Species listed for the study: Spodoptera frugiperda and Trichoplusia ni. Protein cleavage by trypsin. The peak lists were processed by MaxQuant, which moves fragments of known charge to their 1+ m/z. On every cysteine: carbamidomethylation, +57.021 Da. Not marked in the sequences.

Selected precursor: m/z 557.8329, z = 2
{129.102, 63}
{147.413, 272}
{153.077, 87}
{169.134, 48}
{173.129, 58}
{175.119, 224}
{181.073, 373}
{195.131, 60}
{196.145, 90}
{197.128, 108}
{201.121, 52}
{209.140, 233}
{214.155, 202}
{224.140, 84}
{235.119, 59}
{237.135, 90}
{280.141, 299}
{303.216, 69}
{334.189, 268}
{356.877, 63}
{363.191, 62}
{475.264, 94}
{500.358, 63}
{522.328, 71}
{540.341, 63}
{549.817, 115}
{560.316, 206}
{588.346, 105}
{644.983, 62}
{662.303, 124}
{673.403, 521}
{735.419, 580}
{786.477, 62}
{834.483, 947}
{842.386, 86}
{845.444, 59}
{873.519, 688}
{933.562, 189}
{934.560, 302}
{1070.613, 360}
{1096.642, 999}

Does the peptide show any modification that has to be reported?
No, none.

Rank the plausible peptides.
QLSILEQKR (99%)

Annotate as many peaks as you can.
- y1 +R, 175.119
- y2 +K, 303.216
- y4 +EQ, 560.316
- y5 +L, 673.403
- y6 +I, 786.477
- y7 +S, 873.519
- b2-H2O, 224.140
- a2, 214.155

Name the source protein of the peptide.
V-type proton ATPase subunit H isoform X1 (LOC113492751, A0A7E5VD25, Trichoplusia ni), residues 372 to 380.

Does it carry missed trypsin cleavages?
Cleavage was missed after K8, for a total of 1.

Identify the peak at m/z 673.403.
m/z: 673.403 | Ion: y5 | Description: the last 5 residues (LEQKR), charge 1+